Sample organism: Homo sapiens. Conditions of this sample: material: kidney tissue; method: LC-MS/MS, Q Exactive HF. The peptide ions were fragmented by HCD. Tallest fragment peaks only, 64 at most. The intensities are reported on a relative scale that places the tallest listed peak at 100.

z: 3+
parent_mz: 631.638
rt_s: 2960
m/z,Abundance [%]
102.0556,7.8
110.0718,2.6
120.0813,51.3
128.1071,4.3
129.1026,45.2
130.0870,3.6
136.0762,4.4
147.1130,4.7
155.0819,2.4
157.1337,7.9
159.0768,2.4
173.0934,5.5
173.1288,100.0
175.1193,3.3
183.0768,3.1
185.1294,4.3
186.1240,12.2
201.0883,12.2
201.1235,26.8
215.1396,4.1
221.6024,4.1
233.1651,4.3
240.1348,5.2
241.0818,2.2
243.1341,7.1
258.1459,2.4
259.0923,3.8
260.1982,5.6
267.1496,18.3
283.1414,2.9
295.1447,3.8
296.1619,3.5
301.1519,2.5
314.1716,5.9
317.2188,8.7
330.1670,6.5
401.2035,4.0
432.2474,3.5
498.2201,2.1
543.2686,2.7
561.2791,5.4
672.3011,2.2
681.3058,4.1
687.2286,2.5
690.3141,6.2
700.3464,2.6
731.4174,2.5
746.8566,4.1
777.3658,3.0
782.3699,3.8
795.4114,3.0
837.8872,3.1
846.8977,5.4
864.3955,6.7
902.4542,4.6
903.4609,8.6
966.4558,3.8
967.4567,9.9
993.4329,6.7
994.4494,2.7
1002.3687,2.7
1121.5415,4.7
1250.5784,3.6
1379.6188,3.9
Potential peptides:
1. SLEAIEEKESSEEN(deam)GKL: secure
Mods: deamidation on N14; Calculated monoisotopic mass: 1891.8898 Da; Intensity explained: 58%; Backbone bonds with an ion: 12 of 16; Source protein: Inactive phospholipase C-like protein 1 (PLCL1, Q15111); Position in protein: 1079-1095; Protein's organism: Homo sapiens; Measured neutral mass: 1891.892 Da; Order not shown by the fragments: S1-L2, S11-E13, K16-L17
Interpreted peaks: [(260.1982, "y2"), (317.2188, "y3"), (432.2474, "y4"), (777.3658, "y7"), (864.3955, "y8"), (993.4329, "y9"), (1121.5415, "y10"), (1250.5784, "y11"), (1379.6188, "y12"), (690.3141, "y12^2"), (746.8566, "y13^2"), (782.3699, "y14^2"), (846.8977, "y15^2"), (201.1235, "b2"), (330.1670, "b3"), (401.2035, "b4"), (681.3058, "y12-18^2"), (837.8872, "y15-18^2"), (173.1288, "a2"), (157.1337, "internal AI-28"), (173.0934, "internal EA-28"), (183.0768, "internal EA-18"), (185.1294, "internal AI"), (186.1240, "internal GK"), (201.0883, "internal EA"), (215.1396, "internal LE-28"), (240.1348, "internal EK-18"), (241.0818, "internal EE-18"), (243.1341, "internal LE"), (258.1459, "internal EK"), (259.0923, "internal EE"), (296.1619, "internal LEA-18"), (301.1519, "internal N(deam)GK"), (314.1716, "internal LEA"), (102.0556, "immonium E")]